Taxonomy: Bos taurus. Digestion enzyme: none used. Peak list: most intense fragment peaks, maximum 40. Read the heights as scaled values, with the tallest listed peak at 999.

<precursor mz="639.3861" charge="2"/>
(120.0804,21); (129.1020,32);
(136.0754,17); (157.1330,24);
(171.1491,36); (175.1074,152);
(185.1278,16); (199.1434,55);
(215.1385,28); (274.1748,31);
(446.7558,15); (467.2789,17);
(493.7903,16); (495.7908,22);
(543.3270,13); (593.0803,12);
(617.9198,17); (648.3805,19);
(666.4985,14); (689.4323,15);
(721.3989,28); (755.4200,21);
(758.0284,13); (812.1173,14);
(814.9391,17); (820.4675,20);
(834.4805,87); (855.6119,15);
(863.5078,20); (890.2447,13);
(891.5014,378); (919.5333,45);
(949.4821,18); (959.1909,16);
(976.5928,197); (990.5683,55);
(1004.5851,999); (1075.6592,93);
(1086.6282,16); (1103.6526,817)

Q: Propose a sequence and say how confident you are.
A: ALGTLHQLGIVVG
Match probability: 99%

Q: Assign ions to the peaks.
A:
y2	175.1074
y3	274.1748
b2	185.1278
b7	721.3989
b8	834.4805
b9	891.5014
b10	1004.5851
b11	1103.6526
b10-H2O++	493.7903
b11-NH3	1086.6282
b11-H2O++	543.3270
a2	157.1330
a9	863.5078
a10	976.5928
a11	1075.6592
internal-VV-CO	171.1491
internal-VV	199.1434
internal-TL	215.1385

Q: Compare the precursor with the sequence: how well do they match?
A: m/z calculated: 639.3824. Resulting error: +5.7 ppm.

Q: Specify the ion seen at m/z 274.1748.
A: m/z 274.1748 is y3: the last 3 residues (VVG), charge 1+.